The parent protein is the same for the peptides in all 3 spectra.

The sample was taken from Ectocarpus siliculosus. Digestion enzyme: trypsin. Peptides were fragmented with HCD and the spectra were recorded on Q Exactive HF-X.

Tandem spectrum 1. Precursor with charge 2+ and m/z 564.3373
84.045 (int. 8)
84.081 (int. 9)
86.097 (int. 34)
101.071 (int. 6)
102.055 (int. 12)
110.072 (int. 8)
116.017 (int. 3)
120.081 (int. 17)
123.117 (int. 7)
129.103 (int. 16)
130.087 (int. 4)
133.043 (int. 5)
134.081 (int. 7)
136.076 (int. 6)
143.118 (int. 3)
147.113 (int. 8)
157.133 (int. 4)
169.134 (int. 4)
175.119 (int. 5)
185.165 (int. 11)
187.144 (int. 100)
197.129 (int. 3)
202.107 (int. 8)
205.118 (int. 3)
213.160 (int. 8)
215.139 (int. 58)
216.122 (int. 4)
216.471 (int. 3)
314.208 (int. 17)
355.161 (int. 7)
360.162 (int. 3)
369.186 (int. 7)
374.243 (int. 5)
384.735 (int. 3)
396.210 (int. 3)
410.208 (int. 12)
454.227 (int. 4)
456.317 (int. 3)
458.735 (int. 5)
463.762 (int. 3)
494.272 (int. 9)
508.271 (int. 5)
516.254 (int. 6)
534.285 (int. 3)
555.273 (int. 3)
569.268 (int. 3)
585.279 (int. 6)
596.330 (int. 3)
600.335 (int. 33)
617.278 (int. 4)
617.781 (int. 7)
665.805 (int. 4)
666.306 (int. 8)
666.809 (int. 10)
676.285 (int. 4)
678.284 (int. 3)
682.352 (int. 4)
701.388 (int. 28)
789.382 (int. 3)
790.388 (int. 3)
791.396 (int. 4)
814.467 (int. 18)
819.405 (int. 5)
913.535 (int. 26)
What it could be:
#1 TIVLTPEQVK - near certain, 99%
Marked peaks: 84.045 immonium E-H2O, 84.081 immonium K-NH3, 86.097 immonium L/I, 101.071 immonium Q, 102.055 immonium E, 129.103 y_1-H2O+, 130.087 y_1-NH3+, 147.113 y_1+, 185.165 int. IV-CO, 187.144 a_2+, 197.129 b_2-H2O+, 213.160 int. IV, 215.139 b_2+, 314.208 b_3+, 355.161 int. PEQ, 374.243 y_3+, 454.227 int. PEQV, 600.335 y_5+, 701.388 y_6+, 814.467 y_7+, 913.535 y_8+

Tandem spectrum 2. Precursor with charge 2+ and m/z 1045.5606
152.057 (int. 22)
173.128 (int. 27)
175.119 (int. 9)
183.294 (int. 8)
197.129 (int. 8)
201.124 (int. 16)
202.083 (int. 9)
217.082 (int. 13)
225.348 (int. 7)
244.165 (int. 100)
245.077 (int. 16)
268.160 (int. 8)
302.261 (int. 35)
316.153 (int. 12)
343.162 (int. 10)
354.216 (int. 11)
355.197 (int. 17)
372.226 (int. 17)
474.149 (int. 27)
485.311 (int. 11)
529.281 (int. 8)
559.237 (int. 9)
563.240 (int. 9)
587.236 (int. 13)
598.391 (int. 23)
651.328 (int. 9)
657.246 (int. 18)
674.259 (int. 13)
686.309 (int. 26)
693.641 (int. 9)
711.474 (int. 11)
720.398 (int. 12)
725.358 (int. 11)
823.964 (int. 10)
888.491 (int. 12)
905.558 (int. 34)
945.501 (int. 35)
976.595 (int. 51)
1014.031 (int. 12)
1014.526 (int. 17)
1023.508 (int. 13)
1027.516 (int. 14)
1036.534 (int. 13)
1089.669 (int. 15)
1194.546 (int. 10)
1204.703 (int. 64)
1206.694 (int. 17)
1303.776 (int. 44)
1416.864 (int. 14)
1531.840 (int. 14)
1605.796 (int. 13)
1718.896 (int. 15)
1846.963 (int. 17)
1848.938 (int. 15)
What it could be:
#1 SLDENDLVDIAGHILLQPK - near certain, 99%
Marked peaks: 173.128 a_2+, 201.124 b_2+, 217.082 int. DE-CO, 244.165 y_2+, 245.077 int. DE, 316.153 b_3+, 343.162 int. NDL, 354.216 y_3-H2O+, 355.197 y_3-NH3+, 372.226 y_3+, 474.149 int. DEND, 485.311 y_4+, 559.237 b_5+, 598.391 y_5+, 657.246 b_6-NH3+, 674.259 b_6+, 711.474 y_6+, 905.558 y_8+, 945.501 y_17++, 976.595 y_9+, 1089.669 y_10+, 1204.703 y_11+, 1303.776 y_12+, 1416.864 y_13+, 1605.796 b_15+, 1718.896 b_16+, 1846.963 b_17+

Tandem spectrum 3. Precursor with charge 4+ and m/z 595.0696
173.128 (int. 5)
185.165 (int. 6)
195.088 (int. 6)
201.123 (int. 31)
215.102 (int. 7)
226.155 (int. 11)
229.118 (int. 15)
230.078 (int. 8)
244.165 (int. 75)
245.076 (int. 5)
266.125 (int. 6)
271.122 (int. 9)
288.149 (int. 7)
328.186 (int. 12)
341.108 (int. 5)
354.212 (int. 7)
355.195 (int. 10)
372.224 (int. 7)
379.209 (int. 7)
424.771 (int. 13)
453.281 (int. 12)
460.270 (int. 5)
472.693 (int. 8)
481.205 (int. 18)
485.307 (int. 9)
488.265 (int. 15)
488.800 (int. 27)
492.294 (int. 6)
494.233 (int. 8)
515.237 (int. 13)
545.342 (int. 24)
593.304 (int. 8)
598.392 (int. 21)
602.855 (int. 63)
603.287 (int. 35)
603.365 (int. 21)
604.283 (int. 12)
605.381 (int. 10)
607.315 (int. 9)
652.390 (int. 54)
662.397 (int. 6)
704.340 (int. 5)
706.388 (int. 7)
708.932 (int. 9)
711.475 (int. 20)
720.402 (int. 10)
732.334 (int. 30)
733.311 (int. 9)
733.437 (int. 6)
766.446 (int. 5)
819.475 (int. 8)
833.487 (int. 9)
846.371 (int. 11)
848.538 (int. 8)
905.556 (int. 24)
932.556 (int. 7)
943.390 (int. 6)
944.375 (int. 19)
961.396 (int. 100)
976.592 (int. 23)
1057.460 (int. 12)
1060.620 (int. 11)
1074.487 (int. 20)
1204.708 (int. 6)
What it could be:
#1 MRSLDENDLVDIAGHILLQPK - near certain, 99%
Marked peaks: 173.128 int. SL-CO, 195.088 int. GH, 201.123 int. SL, 215.102 int. VD, 226.155 y_2-H2O+, 229.118 int. LD, 230.078 int. ND, 244.165 y_2+, 245.076 int. DE, 266.125 int. AGH, 271.122 b_2-NH3+, 288.149 b_2+, 328.186 int. DLV, 354.212 y_3-H2O+, 355.195 y_3-NH3+, 372.224 y_3+, 379.209 int. IAGH, 424.771 y_7++, 453.281 y_8++, 460.270 a_4+, 472.693 b_8-NH3++, 481.205 b_8++, 485.307 y_4+, 488.265 b_4+, 488.800 y_9++, 545.342 y_10++, 598.392 y_5+, 602.855 y_11++, 603.287 b_5+, 652.390 y_12++, 704.340 a_6+, 708.932 y_13++, 711.475 y_6+, 732.334 b_6+, 766.446 y_14++, 846.371 b_7+, 848.538 y_7+, 905.556 y_8+, 943.390 b_8-H2O+, 944.375 b_8-NH3+, 961.396 b_8+, 976.592 y_9+, 1057.460 b_9-NH3+, 1074.487 b_9+, 1204.708 y_11+

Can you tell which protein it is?
Photosystem II extrinsic protein V (psbV, D1J771).

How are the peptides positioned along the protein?
TIVLTPEQVK (42-51), MRSLDENDLVDIAGHILLQPK (128-148), SLDENDLVDIAGHILLQPK (130-148).

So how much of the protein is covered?
31 of 161 residues covered (19%).